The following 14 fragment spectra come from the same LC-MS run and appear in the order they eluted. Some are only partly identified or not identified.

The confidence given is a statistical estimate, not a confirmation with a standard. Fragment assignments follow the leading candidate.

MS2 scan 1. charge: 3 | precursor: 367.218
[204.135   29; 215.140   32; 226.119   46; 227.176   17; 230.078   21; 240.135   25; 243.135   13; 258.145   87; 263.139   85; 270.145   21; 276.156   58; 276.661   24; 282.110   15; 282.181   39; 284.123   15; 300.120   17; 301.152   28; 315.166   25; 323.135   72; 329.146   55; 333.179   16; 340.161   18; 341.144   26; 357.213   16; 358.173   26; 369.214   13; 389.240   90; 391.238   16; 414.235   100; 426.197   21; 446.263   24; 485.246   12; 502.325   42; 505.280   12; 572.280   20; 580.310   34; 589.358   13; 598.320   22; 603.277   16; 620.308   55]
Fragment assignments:
  276.16 y2+ +EK
  389.24 y3+ +L
  502.33 y4+ +L
  589.36 y5+ +S
  414.24 b3+ +LK[Carbamidomethyl]D
  598.32 b5+ +PS
  258.15 y2-H2O+
  282.18 b2-NH3+
  580.31 b5-H2O+
  282.11 int. DPS-H2O
  300.12 int. DPS
Proposed sequence: LK[Carbamidomethyl]DPSLLEK
P(correct): 45%
Also possible: [Carbamidomethyl]-LKDPSLLEK, 20%; LKD[Carbamidomethyl]PSLLEK, 10%
Localization is not certain.
Measured neutral mass: 1098.632 Da

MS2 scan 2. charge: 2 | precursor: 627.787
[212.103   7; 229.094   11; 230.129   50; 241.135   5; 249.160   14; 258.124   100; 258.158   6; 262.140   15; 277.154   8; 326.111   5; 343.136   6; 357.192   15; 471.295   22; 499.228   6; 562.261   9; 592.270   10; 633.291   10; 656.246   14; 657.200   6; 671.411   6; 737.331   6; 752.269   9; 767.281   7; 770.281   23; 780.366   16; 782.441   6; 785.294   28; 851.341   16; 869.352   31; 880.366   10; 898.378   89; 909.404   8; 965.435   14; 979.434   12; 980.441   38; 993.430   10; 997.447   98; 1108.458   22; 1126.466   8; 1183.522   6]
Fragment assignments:
  262.14 y2+ +DK
  785.29 y6+
  898.38 y7+ +L
  997.45 y8+ +V
  499.23 y8++
  1183.52 y9+ +W
  592.27 y9++
  258.12 b2+ +AW
  357.19 b3+ +V
  993.43 b8+
  1108.46 b9+ +D
  767.28 y6-H2O+
  880.37 y7-H2O+
  979.43 y8-H2O+
  230.13 a2+
  965.44 a8+
Proposed sequence: AWVLEENEDK with a sodium ion in place of a proton (+21.982 Da); the site is not settled
P(correct): 90%
Species: Galleria mellonella
Measured neutral mass: 1253.559 Da

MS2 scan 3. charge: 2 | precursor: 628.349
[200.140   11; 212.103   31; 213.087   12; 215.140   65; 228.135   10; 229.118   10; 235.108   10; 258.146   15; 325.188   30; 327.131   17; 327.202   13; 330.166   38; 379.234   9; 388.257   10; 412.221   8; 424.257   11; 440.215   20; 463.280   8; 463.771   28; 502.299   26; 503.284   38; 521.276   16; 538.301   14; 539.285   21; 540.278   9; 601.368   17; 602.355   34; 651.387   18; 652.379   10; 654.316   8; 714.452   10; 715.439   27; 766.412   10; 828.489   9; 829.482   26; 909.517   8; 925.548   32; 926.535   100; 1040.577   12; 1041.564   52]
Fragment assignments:
  388.26 y3+ +IQK
  503.28 y4+ +N[Deamidated]
  602.36 y5+ +V
  715.44 y6+ +L
  829.48 y7+ +N
  926.54 y8+ +P
  463.77 y8++
  1041.56 y9+ +D
  215.14 b2+ +TL
  330.17 b3+ +D
  258.15 y2-NH3+
  909.52 y8-NH3+
  200.14 int. NL-CO
  212.10 int. PN
  213.09 int. DP
  228.14 int. NL
  229.12 int. LD
  325.19 int. PNL
  327.13 int. DPN
  327.20 int. NLV
  424.26 int. PNLV
  440.22 int. LDPN
  539.29 int. PNLVN[Deamidated]
Proposed sequence: TLDPNLVN[Deamidated]IQK
P(correct): 80%
Also possible: TLDPN[Deamidated]LVNIQK, 15%
Localization is not certain.
Measured neutral mass: 1254.683 Da

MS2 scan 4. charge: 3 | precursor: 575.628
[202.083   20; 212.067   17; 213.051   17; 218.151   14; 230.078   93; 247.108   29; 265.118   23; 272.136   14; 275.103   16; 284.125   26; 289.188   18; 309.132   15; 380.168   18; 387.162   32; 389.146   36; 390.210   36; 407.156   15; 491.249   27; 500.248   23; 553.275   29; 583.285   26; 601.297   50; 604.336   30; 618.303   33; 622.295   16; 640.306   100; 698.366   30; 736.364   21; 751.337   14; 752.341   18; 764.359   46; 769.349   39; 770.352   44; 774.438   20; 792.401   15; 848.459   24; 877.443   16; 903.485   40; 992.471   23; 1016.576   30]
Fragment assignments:
  218.15 y2+ +AK
  289.19 y3+ +A
  491.25 y5+ +SD
  604.34 y6+ +L
  774.44 y8+ +AV
  903.49 y9+ +E
  1016.58 y10+ +I
  698.37 y14++
  230.08 b2+ +DN
  212.07 b2-H2O+
  213.05 b2-NH3+
  202.08 a2+
  309.13 int. NGH
  380.17 int. ANGH
Proposed sequence: DNVANGHIEAVLSDAAK selected as M+1
P(correct): 99%
PTMs: none
Cleavages seen: 9 of 16
Species: Galleria mellonella
Measured neutral mass: 1723.862 Da (M+1 peak)

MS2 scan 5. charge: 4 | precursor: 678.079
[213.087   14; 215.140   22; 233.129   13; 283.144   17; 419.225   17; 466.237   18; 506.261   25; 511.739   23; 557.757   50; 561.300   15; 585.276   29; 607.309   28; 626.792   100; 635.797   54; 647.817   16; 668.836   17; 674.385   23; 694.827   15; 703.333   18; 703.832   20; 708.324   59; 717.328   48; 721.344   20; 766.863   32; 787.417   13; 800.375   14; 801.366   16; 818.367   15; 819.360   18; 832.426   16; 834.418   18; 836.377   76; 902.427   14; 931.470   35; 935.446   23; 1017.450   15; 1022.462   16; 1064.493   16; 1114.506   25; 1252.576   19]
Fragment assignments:
  419.23 y4+
  506.26 y5+ +S
  607.31 y6+ +T
  721.34 y7+ +N
  836.38 y8+ +N[Deamidated]
  935.45 y9+ +V
  1064.49 y10+ +E
  1022.46 b8+
  511.74 b8++
  585.28 b9++ +F
  635.80 b10++ +T
  717.33 b11++ +Y
  766.86 b12++ +V
  703.33 y7-H2O+
  818.37 y8-H2O+
  819.36 y8-NH3+
  1252.58 b10-H2O+
  626.79 b10-H2O++
  708.32 b11-H2O++
Proposed sequence: FTHLQHEEFTYVIEVN[Deamidated]NTSGQSK
P(correct): 95%
Also possible: FTHLQHEEFTYVIEVNN[Deamidated]TSGQSK, 5%
Localization is not certain.
PTMs: deamidation on N16
Cleavages seen: 12 of 22
Measured neutral mass: 2708.287 Da

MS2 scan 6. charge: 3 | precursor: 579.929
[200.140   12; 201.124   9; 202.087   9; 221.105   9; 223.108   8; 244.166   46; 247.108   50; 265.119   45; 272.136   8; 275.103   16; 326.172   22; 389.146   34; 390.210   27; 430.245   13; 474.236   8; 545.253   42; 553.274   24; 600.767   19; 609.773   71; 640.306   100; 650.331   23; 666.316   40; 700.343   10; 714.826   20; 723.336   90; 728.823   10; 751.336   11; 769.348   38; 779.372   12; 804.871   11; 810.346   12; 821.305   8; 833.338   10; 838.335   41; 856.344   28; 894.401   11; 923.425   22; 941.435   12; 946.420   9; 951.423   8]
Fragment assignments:
  390.21 y3+ +TNR
  553.27 y4+ +Y
  640.31 y5+ +S
  769.35 y6+ +E
  609.77 y10++
  666.32 y11++ +I
  723.34 y12++ +N
  804.87 y13++ +Y
  856.34 b7+
  272.14 y2-NH3+
  751.34 y6-H2O+
  600.77 y10-H2O++
  714.83 y12-NH3++
  275.10 b2-H2O+
  389.15 b3-H2O+
  838.34 b7-H2O+
  951.42 b8-H2O+
  265.12 a2+
Proposed sequence: EYNIEANIESYTNR with a sodium ion in place of a proton (+21.982 Da); the site is not settled
P(correct): 90%
Species: Galleria mellonella
Measured neutral mass: 1736.765 Da

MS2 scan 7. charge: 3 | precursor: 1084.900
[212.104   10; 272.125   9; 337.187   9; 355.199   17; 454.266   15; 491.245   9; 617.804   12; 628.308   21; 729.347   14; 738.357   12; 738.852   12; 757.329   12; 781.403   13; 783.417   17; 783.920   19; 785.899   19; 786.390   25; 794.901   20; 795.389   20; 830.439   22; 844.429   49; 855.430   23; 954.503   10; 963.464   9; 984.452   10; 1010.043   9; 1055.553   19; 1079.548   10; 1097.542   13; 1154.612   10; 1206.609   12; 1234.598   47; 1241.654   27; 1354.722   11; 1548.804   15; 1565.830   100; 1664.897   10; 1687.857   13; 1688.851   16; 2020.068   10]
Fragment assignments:
  491.25 y4+
  628.31 y5+ +H
  855.43 y7+ +NI
  954.50 y8+ +V
  1055.55 y9+ +T
  1154.61 y10+ +V
  1241.65 y11+ +S
  1354.72 y12+ +L
  1565.83 y14+ +PN
  783.42 y14++
  1664.90 y15+ +V
  1010.04 y19++
  272.13 b3+ +N[Deamidated]GV
  757.33 b7+
  984.45 b9+ +IN
  1097.54 b10+ +L
  1234.60 b11+ +H
  617.80 b11++
  738.36 b14++ +PGS
  794.90 b15++ +L
  1687.86 b16+ +V
  844.43 b16++
  1548.80 y14-NH3+
  729.35 b14-H2O++
  785.90 b15-H2O++
  786.39 b15-NH3++
  1206.61 a11+
  212.10 int. PN
  355.20 int. PGSL
  454.27 int. PGSLV
  738.85 b14++ isotope
  783.92 y14++ isotope
  1688.85 b16+ isotope
Proposed sequence: N[Deamidated]GVYNHAINLHPGSLVPNLSVTVNIHESQK
P(correct): 90%
PTMs: deamidation on N1
Cleavages seen: 16 of 29
Species: Galleria mellonella
Measured neutral mass: 3251.678 Da

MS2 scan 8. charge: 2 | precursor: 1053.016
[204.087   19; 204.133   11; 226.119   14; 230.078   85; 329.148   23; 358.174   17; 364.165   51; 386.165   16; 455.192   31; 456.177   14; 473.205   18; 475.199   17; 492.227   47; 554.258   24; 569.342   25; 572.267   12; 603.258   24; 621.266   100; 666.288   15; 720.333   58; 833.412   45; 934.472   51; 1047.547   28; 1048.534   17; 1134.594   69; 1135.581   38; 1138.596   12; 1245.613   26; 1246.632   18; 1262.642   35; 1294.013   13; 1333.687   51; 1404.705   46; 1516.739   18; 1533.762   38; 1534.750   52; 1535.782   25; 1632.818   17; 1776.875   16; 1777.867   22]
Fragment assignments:
  204.13 y2+ +GK
  364.17 y3+ +C[Carbamidomethyl]
  492.23 y4+ +Q
  621.27 y5+ +E
  720.33 y6+ +V
  833.41 y7+ +L
  934.47 y8+ +T
  1047.55 y9+ +L
  1134.59 y10+ +S
  1262.64 y11+ +Q
  1333.69 y12+ +A
  1404.71 y13+ +A
  1533.76 y14+ +E
  1632.82 y15+ +V
  1776.88 y17+ +GS
  230.08 b2+ +NN[Deamidated]
  329.15 b3+ +V
  386.17 b4+ +G
  473.21 b5+ +S
  572.27 b6+ +V
  475.20 y4-NH3+
  603.26 y5-H2O+
  1245.61 y11-NH3+
  1516.74 y14-NH3+
  455.19 b5-H2O+
  456.18 b5-NH3+
  554.26 b6-H2O+
  358.17 a4+
  1777.87 y17+ isotope
Proposed sequence: NN[Deamidated]VGSVEAAQSLTLVEQC[Carbamidomethyl]GK
P(correct): 60%
Also possible: N[Deamidated]NVGSVEAAQSLTLVEQC[Carbamidomethyl]GK, 35%
Localization is not certain.
Measured neutral mass: 2104.017 Da

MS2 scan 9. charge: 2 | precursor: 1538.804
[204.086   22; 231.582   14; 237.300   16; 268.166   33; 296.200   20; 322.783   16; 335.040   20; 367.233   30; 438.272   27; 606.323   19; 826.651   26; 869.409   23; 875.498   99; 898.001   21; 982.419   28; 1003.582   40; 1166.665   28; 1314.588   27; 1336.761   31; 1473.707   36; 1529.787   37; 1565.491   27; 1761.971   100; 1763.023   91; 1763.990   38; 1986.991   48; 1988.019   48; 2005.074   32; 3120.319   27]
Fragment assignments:
  875.50 y7+
  1003.58 y8+ +K
  1166.67 y9+ +Y
  1336.76 y11+ +GL
  1761.97 y15+
  2005.07 y17+ +NE
  268.17 b3+ +APV
  367.23 b4+ +V
  438.27 b5+ +A
  869.41 b9+
  1314.59 b13+
  1988.02 y17-NH3+
  606.32 b7-NH3+
  1529.79 p-NH3++
Proposed sequence: APVVAANMDTTNEPSLQGLYKPYIVVER selected as M+1
P(correct): 90%
PTMs: none
Cleavages seen: 10 of 27
Measured neutral mass: 3075.593 Da (M+1 peak)

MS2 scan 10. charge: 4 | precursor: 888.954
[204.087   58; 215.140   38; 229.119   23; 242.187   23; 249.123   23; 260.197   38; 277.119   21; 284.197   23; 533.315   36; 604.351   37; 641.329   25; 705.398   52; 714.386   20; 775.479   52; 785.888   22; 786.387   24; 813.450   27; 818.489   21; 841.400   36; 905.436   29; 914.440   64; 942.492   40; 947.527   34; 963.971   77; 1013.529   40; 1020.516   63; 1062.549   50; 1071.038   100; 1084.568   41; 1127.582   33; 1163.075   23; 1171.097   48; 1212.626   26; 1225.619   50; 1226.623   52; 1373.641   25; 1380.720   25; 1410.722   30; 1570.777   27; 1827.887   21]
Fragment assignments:
  260.20 y2+ +IK
  533.32 y4+ +C[Carbamidomethyl]I
  604.35 y5+ +A
  705.40 y6+ +T
  818.49 y7+ +L
  947.53 y8+ +E
  1062.55 y9+ +D
  1225.62 y10+ +Y
  1570.78 y13+ +C[Carbamidomethyl]GK
  785.89 y13++
  914.44 y15++ +EQ
  963.97 y16++ +V
  1020.52 y17++ +L
  1071.04 y18++ +T
  1127.58 y19++ +L
  1171.10 y20++ +S
  242.19 b2+ +LK
  714.39 b7+
  813.45 b8+ +V
  942.49 b9+ +E
  1013.53 b10+ +A
  1084.57 b11+ +A
  1212.63 b12+ +Q
  841.40 y14-NH3++
  905.44 y15-H2O++
  1226.62 y21-NH3++
  641.33 b13-H2O++
  215.14 int. LT
  229.12 int. VE
  786.39 y13++ isotope
Proposed sequence: LKN[Deamidated]NVGSVEAAQSLTLVEQC[Carbamidomethyl]GKYDELTAC[Carbamidomethyl]IIK
P(correct): 50%
Also possible: LKNN[Deamidated]VGSVEAAQSLTLVEQC[Carbamidomethyl]GKYDELTAC[Carbamidomethyl]IIK, 45%
Localization is not certain.
Species: Galleria mellonella
Measured neutral mass: 3551.787 Da

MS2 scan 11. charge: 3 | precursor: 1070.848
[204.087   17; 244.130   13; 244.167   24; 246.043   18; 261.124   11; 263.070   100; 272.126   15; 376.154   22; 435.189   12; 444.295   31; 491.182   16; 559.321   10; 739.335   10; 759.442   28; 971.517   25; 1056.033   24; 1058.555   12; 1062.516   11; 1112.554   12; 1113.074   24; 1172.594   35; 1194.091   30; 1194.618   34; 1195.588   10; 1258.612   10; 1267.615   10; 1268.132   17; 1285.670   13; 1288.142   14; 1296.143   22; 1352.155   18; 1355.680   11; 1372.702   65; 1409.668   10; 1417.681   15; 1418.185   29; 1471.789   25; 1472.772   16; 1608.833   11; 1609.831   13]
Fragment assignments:
  444.30 y4+
  559.32 y5+ +D
  759.44 y7+ +SI
  971.52 y9+ +PD
  1058.56 y10+ +S
  1172.59 y11+ +N
  1285.67 y12+ +I
  1372.70 y13+ +S
  1471.79 y14+ +V
  1608.83 y15+ +H
  1056.03 y20++
  1112.55 y21++ +I
  1194.09 y22++ +Y
  1267.62 y23++ +F
  1296.14 y24++ +G
  1417.68 y26++ +DQ
  263.07 b2+ +DM[Oxidation]
  376.15 b3+ +I
  491.18 b4+ +D
  1355.68 y13-NH3+
  1258.61 y23-H2O++
  1418.19 y26++ isotope
  1609.83 y15+ isotope
Proposed sequence: DM[Oxidation]IDQGFYITNTGEHVSINSPDSIDVLGR selected as M+1
P(correct): 99%
PTMs: oxidation on M2
Cleavages seen: 18 of 28
Measured neutral mass: 3209.522 Da (M+1 peak)

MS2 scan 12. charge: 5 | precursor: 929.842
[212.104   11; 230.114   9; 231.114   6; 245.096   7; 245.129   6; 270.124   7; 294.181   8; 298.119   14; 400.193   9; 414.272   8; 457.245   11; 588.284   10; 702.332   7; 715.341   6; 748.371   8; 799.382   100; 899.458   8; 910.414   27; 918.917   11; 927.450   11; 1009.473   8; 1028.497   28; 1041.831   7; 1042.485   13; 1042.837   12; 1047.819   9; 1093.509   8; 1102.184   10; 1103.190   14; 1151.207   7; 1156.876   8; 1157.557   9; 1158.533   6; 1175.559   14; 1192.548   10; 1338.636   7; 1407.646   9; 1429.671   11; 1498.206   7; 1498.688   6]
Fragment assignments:
  294.18 y2+ +FK
  457.25 y3+ +Y
  588.28 y4+ +M
  702.33 y5+ +N
  799.38 y6+ +P
  400.19 y6++
  927.45 y7+ +Q
  1028.50 y8+ +T
  1175.56 y9+ +F
  1338.64 y10+ +Y
  1192.55 b9+
  1047.82 b26+++
  1102.18 b27+++ +Y
  910.41 y7-NH3+
  1157.56 y9-H2O+
  1158.53 y9-NH3+
  298.12 b2-H2O+
  212.10 int. PN
  230.11 int. TQ
  245.10 int. PM[Oxidation]
  245.13 int. PF
  748.37 int. PM[Oxidation]KEFV
Proposed sequence: EWEPM[Oxidation]KEFVVDNKPFGYPFDRPVTESYYFTQPNMYFK selected as M+3
P(correct): 85%
PTMs: oxidation on M5
Cleavages seen: 11 of 36
Species: Galleria mellonella
Measured neutral mass: 4644.174 Da (M+3 peak)

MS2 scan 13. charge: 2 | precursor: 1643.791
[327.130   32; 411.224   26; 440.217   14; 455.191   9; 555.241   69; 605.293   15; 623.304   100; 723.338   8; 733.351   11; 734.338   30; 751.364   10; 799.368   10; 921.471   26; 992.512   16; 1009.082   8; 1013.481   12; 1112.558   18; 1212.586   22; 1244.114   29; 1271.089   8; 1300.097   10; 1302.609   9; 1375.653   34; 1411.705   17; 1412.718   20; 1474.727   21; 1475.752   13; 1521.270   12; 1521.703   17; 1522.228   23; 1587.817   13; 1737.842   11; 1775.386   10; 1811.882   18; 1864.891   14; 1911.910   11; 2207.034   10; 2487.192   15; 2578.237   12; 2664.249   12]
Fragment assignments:
  411.22 y3+ +TYK
  623.30 y5+ +PD
  751.36 y6+ +Q
  921.47 y8+ +GI
  992.51 y9+ +A
  1212.59 y11+ +GY
  1375.65 y12+ +Y
  1474.73 y13+ +V
  1587.82 y14+ +L
  1811.88 y16+ +SH
  2487.19 y22+
  1244.11 y22++
  799.37 b7+
  605.29 y5-H2O+
  733.35 y6-H2O+
  734.34 y6-NH3+
  327.13 int. PND
  440.22 int. LPND
  455.19 int. YGYA
  555.24 int. PNDLD
Proposed sequence: MLPNDLDPALSFC[Carbamidomethyl]SHLVYGYAGIQPDTYK selected as M+1
P(correct): 75%
Also possible: MLPN[Deamidated]DLDPALSFC[Carbamidomethyl]SHLVYGYAGIQPDTYK, 15%
Either deamidation, or the instrument picked a heavier isotope.
Measured neutral mass: 3285.567 Da (M+1 peak)

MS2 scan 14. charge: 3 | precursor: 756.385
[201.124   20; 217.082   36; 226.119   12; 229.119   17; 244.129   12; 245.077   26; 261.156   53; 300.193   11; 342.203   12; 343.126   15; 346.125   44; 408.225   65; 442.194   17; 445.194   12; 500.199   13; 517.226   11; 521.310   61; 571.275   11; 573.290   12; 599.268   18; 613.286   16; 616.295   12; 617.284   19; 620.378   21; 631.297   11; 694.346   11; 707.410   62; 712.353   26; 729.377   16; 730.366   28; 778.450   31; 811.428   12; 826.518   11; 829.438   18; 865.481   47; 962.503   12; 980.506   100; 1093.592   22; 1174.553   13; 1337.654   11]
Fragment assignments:
  261.16 y2+ +NK
  408.23 y3+ +F
  521.31 y4+ +L
  620.38 y5+ +V
  707.41 y6+ +S
  778.45 y7+ +A
  865.48 y8+ +S
  980.51 y9+ +D
  1093.59 y10+ +I
  1337.65 y12+ +DE
  694.35 y19+++
  617.28 b6+
  730.37 b7+ +L
  829.44 b8+ +V
  1174.55 b11+ +TDE
  244.13 y2-NH3+
  962.50 y9-H2O+
  599.27 b6-H2O+
  712.35 b7-H2O+
  811.43 b8-H2O+
  201.12 int. VT
  217.08 int. TD
  229.12 int. N[Deamidated]L
  245.08 int. DE
  300.19 int. SVL
  342.20 int. N[Deamidated]LL
  346.13 int. TDE
  445.19 int. VTDE
Proposed sequence: VSSDN[Deamidated]LLVTDEIDSASVLFNK
P(correct): 90%
PTMs: deamidation on N5
Cleavages seen: 14 of 20
Measured neutral mass: 2266.133 Da

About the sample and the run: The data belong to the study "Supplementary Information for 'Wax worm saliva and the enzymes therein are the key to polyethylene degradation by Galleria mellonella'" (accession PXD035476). Sample origin: Galleria mellonella. Saliva diluted in Tris-Cl/NaCl/DTT/glycerol buffer; tryptic peptides separated on Easy-nLC 1000 with PepMap C18 (15 cm), 60 min gradient; Q Exactive HF, data-dependent top-15 HCD, positive mode; Sequest/Proteome Discoverer search. Experimental condition: material: saliva; time: larva; medium: beeswax. Enzymatic digestion was performed using trypsin. Analysis was carried out on Q Exactive HF.